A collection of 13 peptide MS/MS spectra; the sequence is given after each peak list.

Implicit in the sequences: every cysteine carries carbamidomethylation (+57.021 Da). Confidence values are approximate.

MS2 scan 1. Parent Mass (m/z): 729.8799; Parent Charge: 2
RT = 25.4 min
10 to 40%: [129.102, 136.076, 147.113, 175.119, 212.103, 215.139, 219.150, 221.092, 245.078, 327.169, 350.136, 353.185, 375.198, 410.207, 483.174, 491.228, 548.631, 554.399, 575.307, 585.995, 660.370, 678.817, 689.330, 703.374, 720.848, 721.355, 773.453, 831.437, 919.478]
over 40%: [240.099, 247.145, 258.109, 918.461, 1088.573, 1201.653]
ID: EQLGLSQQTVAER (prob. 99%)
Precursor error: -1.5 ppm | Backbone bonds with an ion: 7 of 12
Identified fragments: y1 175.119, b2-H2O 240.099, b2 258.109, b3-H2O 353.185, y3 375.198, b4-H2O 410.207, y6 703.374, y7 831.437, y8 918.461, y10 1088.573, y11 1201.653

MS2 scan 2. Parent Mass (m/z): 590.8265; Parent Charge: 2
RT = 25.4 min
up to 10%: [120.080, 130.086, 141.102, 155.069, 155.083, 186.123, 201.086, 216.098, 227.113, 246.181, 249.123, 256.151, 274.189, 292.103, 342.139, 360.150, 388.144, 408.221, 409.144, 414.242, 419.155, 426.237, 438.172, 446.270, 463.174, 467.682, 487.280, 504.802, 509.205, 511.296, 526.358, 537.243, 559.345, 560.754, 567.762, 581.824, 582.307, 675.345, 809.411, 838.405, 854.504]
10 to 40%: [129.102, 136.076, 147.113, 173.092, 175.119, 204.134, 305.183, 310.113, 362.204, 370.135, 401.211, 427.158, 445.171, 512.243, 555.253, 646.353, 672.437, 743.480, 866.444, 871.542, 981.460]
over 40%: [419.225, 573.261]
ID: GDHQALIASIR (prob. 99%)
Precursor error: +2.1 ppm | Backbone bonds with an ion: 6 of 10
Identified fragments: y1 175.119, b3-H2O 292.103, b3 310.113, b4 438.172, y4 446.270, y9^2+ 504.802, b5 509.205, precursor-H2O^2+ 581.824, precursor-NH3^2+ 582.307, y6 672.437, y7 743.480, y8-NH3 854.504, y8 871.542

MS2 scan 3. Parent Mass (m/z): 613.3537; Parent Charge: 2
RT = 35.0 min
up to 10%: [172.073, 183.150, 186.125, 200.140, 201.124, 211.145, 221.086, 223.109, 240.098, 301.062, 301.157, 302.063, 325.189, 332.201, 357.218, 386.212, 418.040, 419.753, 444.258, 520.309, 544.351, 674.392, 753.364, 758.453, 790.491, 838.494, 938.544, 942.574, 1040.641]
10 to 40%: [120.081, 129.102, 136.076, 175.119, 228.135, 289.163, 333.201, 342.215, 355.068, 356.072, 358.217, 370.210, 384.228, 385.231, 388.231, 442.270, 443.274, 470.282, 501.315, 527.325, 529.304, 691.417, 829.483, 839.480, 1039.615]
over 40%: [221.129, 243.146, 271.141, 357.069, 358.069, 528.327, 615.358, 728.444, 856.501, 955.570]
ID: GGGVVQLNLVNR (prob. 99%)
Precursor error: -0.8 ppm | Backbone bonds with an ion: 9 of 11
Identified fragments: b3 172.073, y1 175.119, a4 243.146, b4 271.141, y2 289.163, a5 342.215, b5 370.210, int. GVVQ 384.228, y3 388.231, y4 501.315, y5 615.358, y6 728.444, y7-NH3 839.480, y7 856.501, y8-NH3 938.544, y8 955.570

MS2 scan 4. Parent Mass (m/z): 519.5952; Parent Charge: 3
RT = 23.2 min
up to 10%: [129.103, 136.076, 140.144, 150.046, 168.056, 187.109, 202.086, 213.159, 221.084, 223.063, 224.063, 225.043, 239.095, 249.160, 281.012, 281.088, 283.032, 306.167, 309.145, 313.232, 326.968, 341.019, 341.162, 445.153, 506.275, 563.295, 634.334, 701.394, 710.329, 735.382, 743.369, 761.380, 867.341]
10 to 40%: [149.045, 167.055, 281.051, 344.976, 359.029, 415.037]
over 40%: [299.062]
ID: KSQYDSITAGPAYR (prob. 90%)
Precursor error: +0.4 ppm | Backbone bonds with an ion: 4 of 13
Identified fragments: imm(Y) 136.076, y4 506.275, y5 563.295, y6 634.334, y7 735.382

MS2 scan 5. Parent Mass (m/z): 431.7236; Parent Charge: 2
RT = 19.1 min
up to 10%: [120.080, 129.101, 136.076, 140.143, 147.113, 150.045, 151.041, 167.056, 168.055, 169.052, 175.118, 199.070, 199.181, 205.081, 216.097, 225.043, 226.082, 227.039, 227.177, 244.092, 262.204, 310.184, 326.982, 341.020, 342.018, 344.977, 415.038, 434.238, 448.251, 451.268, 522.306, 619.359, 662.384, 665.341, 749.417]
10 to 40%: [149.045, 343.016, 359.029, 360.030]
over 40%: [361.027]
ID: NEPALYR (prob. 90%)
Precursor error: -2.1 ppm | Backbone bonds with an ion: 4 of 6
Identified fragments: imm(Y) 136.076, y1 175.118, a2 216.097, b2-H2O 226.082, b2 244.092, y5^2+ 310.184, y3-NH3 434.238, y3 451.268, y4 522.306, y5 619.359

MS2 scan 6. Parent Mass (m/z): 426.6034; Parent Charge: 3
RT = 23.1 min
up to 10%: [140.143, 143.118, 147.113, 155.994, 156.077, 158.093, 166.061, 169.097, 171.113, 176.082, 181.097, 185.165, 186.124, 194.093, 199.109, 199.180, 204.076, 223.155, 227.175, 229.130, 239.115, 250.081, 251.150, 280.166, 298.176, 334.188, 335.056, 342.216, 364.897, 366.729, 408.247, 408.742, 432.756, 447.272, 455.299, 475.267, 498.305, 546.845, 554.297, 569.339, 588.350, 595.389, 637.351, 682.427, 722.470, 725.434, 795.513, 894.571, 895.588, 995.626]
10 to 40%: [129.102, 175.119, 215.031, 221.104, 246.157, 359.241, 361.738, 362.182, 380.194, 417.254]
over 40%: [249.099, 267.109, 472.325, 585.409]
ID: GKPTVILAHTIK (prob. 90%)
Precursor error: +1.3 ppm | Backbone bonds with an ion: 8 of 11
Identified fragments: y1-H2O 129.102, y1 147.113, b2-NH3 169.097, b2 186.124, y10^3+ 364.897, y4 498.305, y10^2+ 546.845, y5 569.339, y6 682.427, y7 795.513, y8 894.571, y9 995.626

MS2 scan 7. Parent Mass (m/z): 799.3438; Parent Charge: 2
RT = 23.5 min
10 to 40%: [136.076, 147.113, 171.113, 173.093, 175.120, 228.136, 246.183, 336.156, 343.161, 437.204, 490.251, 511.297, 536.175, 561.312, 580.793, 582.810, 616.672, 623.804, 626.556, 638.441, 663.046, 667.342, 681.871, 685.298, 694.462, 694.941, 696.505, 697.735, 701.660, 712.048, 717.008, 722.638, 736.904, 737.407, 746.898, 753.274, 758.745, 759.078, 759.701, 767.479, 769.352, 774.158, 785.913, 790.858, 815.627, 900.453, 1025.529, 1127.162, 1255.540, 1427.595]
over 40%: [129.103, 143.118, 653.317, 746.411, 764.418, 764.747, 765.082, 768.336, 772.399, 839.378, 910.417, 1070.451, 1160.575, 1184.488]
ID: GLGDANCAADYDEVK (prob. 99%)
Precursor error: +0.3 ppm | Backbone bonds with an ion: 12 of 14
Identified fragments: y1-H2O 129.103, imm(Y) 136.076, a2 143.118, y1 147.113, b2 171.113, b3 228.136, y2 246.183, b4 343.161, y4 490.251, y5 653.317, y6 768.336, y7 839.378, y8 910.417, y9 1070.451, y10 1184.488, y11 1255.540, y13 1427.595

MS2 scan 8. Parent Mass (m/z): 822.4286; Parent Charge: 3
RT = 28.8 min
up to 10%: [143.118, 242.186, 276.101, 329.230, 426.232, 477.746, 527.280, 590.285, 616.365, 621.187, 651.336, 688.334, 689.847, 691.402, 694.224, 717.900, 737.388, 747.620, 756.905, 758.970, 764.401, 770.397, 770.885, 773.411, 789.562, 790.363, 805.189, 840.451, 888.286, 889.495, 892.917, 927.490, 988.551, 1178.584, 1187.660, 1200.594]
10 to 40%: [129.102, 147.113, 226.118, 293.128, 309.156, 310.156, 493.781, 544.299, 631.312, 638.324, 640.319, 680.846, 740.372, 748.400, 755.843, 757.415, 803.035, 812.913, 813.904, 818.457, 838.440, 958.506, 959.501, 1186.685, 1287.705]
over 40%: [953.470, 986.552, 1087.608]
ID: KHESGVVTDPQTVTPATTLQEVK (prob. 90%)
Precursor error: -6.9 ppm | Backbone bonds with an ion: 12 of 22
Identified fragments: y1-H2O 129.102, y1 147.113, int. PQ 226.118, int. PQTV 426.232, y9^2+ 493.781, int. PQTVT 527.280, y10^2+ 544.299, y5 616.365, b12-H2O^2+ 631.312, b6 638.324, b12^2+ 640.319, b13-H2O^2+ 680.846, b13^2+ 689.847, b7 737.388, b14^2+ 740.372, y14-NH3^2+ 748.400, y14^2+ 756.905, y7 818.457, b8 838.440, y8 889.495, b9 953.470, y9 986.552, y10 1087.608, b11 1178.584, y11 1186.685, y12 1287.705

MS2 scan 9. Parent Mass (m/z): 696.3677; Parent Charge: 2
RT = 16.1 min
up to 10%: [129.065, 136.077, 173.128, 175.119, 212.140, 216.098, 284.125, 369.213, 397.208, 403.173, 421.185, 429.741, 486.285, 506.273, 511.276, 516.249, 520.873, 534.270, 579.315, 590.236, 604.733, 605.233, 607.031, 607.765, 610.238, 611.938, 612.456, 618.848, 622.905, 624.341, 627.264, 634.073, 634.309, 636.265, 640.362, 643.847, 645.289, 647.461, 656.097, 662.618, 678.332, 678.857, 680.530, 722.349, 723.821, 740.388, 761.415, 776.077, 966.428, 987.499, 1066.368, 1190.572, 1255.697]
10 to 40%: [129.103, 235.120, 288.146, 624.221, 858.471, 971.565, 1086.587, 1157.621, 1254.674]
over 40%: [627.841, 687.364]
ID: HPADLPHLAHQR (prob. 99%)
Precursor error: -0.7 ppm | Backbone bonds with an ion: 8 of 11
Identified fragments: y1 175.119, b2 235.120, int. PAD 284.125, b3-H2O 288.146, int. PADL 397.208, b4-H2O 403.173, b4 421.185, y7^2+ 429.741, y8^2+ 486.285, a5 506.273, y4 511.276, b5 534.270, y10^2+ 579.315, y11^2+ 627.841, precursor-H2O^2+ 687.364, y6 761.415, y7 858.471, y8 971.565, y9 1086.587, y10 1157.621, y11 1254.674

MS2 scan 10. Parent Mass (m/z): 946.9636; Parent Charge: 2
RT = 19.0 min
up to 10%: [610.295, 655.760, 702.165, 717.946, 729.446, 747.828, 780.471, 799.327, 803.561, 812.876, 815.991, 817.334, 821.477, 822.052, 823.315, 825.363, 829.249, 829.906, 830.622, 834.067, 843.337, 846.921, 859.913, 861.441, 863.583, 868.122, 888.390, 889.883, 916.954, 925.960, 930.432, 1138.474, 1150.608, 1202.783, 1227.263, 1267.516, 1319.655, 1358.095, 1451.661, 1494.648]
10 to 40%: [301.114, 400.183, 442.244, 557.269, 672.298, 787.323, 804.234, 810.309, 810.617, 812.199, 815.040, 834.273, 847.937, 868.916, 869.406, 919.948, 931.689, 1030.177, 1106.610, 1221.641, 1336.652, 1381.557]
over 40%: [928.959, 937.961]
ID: GRLDDDDEVPRGPPQAR (prob. 90%)
Precursor error: -0.5 ppm | Backbone bonds with an ion: 5 of 16
Identified fragments: b4 442.244, b5 557.269, b6 672.298, b7 787.323, b16^2+ 859.913, precursor-H2O^2+ 937.961, y10 1106.610, y11 1221.641, y12-NH3 1319.655, y12 1336.652

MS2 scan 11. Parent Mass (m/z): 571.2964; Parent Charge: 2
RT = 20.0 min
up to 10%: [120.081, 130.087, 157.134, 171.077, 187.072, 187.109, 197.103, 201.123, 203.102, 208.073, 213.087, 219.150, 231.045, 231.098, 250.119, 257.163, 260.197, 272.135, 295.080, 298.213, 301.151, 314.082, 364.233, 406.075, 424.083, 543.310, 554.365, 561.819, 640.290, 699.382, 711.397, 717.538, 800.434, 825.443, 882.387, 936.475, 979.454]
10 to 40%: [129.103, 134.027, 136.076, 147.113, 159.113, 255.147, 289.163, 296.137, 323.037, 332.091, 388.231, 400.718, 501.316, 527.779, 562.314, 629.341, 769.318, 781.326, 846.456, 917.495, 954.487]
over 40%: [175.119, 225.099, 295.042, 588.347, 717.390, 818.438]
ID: SHASAADEILK (prob. 99%)
Precursor error: +0.7 ppm | Backbone bonds with an ion: 6 of 10
Identified fragments: y1-H2O 129.103, y1-NH3 130.087, y1 147.113, a2 197.103, b2 225.099, y2 260.197, b3 296.137, y10^2+ 527.779, b8 769.318, y8 846.456, b9 882.387, y9 917.495

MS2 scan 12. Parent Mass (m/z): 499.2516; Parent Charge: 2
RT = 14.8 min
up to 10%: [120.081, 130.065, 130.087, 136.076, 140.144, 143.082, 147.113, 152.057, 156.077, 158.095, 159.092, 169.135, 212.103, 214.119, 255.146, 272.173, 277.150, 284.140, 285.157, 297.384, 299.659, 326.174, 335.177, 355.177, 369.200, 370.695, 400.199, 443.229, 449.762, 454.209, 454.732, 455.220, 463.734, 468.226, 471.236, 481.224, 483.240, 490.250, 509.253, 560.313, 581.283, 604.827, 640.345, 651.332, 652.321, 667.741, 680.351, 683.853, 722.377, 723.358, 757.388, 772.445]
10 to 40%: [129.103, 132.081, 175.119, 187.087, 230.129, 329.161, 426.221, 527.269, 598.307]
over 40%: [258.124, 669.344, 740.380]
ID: AWAAATGGHR (prob. 99%)
Precursor error: -0.3 ppm | Backbone bonds with an ion: 8 of 9
Identified fragments: int. AA 143.082, y1-NH3 158.095, imm(W) 159.092, y1 175.119, int. AAA 214.119, a2 230.129, b2 258.124, y6^2+ 299.659, y7-H2O^2+ 326.174, b3 329.161, y7^2+ 335.177, y3 369.200, y8^2+ 370.695, b4 400.199, y4 426.221, y9-H2O^2+ 454.732, y9-NH3^2+ 455.220, y9^2+ 463.734, b5 471.236, precursor-H2O^2+ 490.250, y5-H2O 509.253, y5 527.269, y6-NH3 581.283, y6 598.307, y7-H2O 651.332, y7-NH3 652.321, y7 669.344, y8-H2O 722.377, y8-NH3 723.358, y8 740.380

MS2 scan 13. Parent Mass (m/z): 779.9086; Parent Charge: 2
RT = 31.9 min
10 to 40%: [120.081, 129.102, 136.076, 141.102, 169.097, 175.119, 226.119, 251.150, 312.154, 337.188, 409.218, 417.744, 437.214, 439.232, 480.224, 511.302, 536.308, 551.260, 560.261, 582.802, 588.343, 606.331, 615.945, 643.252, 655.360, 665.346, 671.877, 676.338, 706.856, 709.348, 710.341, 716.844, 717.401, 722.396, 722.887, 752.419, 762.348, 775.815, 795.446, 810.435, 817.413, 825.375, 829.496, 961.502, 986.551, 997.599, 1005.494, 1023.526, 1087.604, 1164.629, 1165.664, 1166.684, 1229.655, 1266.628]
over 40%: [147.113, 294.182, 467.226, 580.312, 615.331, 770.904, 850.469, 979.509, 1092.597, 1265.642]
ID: DTLHLEGKELEFK (prob. 99%)
Precursor error: -0.8 ppm | Backbone bonds with an ion: 10 of 12
Identified fragments: imm(F) 120.081, y1-H2O 129.102, y1 147.113, int. LH 251.150, y2 294.182, b3-H2O 312.154, int. HLEG 437.214, a4 439.232, b4 467.226, y4 536.308, b5 580.312, y10-H2O^2+ 606.331, y10^2+ 615.331, y5 665.346, y11^2+ 671.877, b12^2+ 706.856, b6 709.348, y12^2+ 722.396, precursor-H2O^2+ 770.904, y7 850.469, y8-H2O 961.502, y8 979.509, b9-H2O 1005.494, y9 1092.597, y10 1229.655, b11 1265.642

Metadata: enzyme=trypsin. The instrument in this experiment was LTQ Orbitrap Elite; ions were fragmented by HCD.